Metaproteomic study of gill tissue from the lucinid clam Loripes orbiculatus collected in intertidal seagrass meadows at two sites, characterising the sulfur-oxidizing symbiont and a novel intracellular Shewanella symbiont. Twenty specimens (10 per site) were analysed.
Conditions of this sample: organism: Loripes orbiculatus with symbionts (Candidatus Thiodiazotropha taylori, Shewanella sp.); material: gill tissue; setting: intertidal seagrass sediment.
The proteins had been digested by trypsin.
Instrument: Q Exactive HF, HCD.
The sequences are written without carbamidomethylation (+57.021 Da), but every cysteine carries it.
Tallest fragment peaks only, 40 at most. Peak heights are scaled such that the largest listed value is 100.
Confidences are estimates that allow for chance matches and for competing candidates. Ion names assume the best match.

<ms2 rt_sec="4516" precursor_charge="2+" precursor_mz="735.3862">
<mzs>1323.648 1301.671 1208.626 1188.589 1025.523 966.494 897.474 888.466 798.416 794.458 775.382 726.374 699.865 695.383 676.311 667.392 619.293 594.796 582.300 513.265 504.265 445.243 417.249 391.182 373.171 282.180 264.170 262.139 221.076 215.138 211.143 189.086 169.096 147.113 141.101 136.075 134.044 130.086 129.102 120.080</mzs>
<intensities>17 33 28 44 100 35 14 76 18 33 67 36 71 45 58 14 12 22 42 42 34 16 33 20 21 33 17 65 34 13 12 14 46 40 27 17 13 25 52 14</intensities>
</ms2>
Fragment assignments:
* 147.113 = y1
* 262.139 = y2
* 391.182 = y3
* 504.265 = y4
* 619.293 = y5
* 676.311 = y6
* 775.382 = y7
* 888.466 = y8
* 1025.523 = y9
* 513.265 = y9^2
* 1188.589 = y10
* 594.796 = y10^2
* 1301.671 = y11
* 699.865 = y12^2
* 169.096 = b2
* 282.180 = b3
* 445.243 = b4
* 582.300 = b5
* 695.383 = b6
* 794.458 = b7
* 966.494 = b9
* 1208.626 = b11
* 1323.648 = b12
* 129.102 = y1-H2O
* 130.086 = y1-NH3
* 373.171 = y3-H2O
* 264.170 = b3-H2O
* 141.101 = a2
* 417.249 = a4
* 667.392 = a6
* 726.374 = precursor-H2O^2
* 211.143 = internal PL
* 136.075 = Y immonium
Call: APLYHLVGDIEDK
Conf.: 0.99
Theoretical neutral mass: 1468.7562 Da | Mass error: +1.1 ppm | Cleavages seen: 12 of 12 | From protein: Adenylyl-sulfate reductase subunit alpha (aprA, A0A9E4N5I0) | Location: 612-624 | Observed mass: 1468.758 Da | Stretches of unproven order: none